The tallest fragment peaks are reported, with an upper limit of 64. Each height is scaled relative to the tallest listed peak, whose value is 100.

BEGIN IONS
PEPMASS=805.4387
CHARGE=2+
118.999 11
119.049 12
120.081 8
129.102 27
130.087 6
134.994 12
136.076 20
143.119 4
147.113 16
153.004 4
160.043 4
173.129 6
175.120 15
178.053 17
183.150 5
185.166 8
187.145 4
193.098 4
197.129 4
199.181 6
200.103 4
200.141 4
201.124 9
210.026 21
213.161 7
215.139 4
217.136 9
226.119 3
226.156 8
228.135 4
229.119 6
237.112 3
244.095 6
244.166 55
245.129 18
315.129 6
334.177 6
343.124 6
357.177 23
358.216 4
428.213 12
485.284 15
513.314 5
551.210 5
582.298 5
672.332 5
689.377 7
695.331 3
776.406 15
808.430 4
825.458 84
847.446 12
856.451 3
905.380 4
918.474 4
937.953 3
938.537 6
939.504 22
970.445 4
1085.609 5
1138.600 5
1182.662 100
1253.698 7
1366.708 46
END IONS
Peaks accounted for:
| m/z | ion |
|---|---|
| 147.113 | y1+ |
| 244.166 | y2+ |
| 825.458 | y7+ |
| 938.537 | y8+ |
| 1085.609 | y9+ |
| 1182.662 | y10+ |
| 1253.698 | y11+ |
| 229.119 | b2+ |
| 357.177 | b3+ |
| 428.213 | b4+ |
| 672.332 | b6+ |
| 1366.708 | b12+ |
| 129.102 | y1-H2O+ |
| 130.087 | y1-NH3+ |
| 226.156 | y2-H2O+ |
| 808.430 | y7-NH3+ |
| 201.124 | a2+ |
| 200.103 | QA internal |
| 244.095 | DQ internal |
| 245.129 | PF internal |
| 315.129 | DQA internal |
| 582.298 | PNVRD internal |
| 120.081 | Imm-F |
Top candidate: LDQAPFIPNVRDPK 99%
PTMs: none | Mass error: +0.3 ppm | Bond coverage: 8 of 13 | From protein: Transcription elongation factor SPT6 (SPT6, P23615) | Protein positions: 733-746 | Organism: Saccharomyces cerevisiae

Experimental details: The study covers Chlamydomonas reinhardtii and Saccharomyces cerevisiae. The study asks how the ER membrane protein Ema19 affects the fate of mitochondrial precursor proteins that fail to be imported in yeast. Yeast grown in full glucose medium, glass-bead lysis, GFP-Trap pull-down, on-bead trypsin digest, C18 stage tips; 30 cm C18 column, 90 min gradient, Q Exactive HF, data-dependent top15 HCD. Sample details: material: cell lysate; medium: full medium with 2% glucose; extract: GFP-Trap co-immunoprecipitation, on-bead tryptic digest. enzyme=trypsin. Measured on Q Exactive HF. Note that fragments of known charge are reported as if singly charged.